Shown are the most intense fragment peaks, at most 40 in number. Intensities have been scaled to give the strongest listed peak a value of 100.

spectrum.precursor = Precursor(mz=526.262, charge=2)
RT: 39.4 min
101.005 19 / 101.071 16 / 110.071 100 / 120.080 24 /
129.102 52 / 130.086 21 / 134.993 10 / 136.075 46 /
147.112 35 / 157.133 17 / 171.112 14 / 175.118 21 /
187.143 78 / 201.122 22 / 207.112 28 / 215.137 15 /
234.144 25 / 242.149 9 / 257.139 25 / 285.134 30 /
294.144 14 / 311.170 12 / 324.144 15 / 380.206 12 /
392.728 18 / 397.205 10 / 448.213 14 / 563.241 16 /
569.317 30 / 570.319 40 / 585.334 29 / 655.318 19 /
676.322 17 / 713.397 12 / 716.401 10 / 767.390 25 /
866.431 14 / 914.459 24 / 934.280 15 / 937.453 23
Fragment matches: 101.071 -> imm Q | 110.071 -> imm H | 120.080 -> imm F | 129.102 -> y1-H2O | 130.086 -> y1-NH3 | 136.075 -> imm Y | 147.112 -> y1 | 234.144 -> y2 | 242.149 -> LQ internal | 257.139 -> a2 | 285.134 -> b2 | 380.206 -> b3-H2O | 397.205 -> y3 | 655.318 -> b5 | 767.390 -> y6 | 914.459 -> y7
Assignment: HFLQEYSK 0.99
Chemical formula: C49H70N12O14
Calculated mass: 1050.5134 Da
Share of listed intensity explained: 48%
Bonds covered: 5 of 7
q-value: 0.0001
Order not shown by the fragments: L3-E5

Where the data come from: Origin (species): Vibrio cholerae O1 biovar El Tor str. N16961. Sample details: material: cell lysate immunoprecipitate; genotype: wild type with SPA-tagged vcdP over-expression plasmid; treatment: anti-FLAG pull-down; medium: LB; time: mid-log phase. For digestion, trypsin was used. Note that the data were acquired on Q Exactive Plus with HCD fragmentation.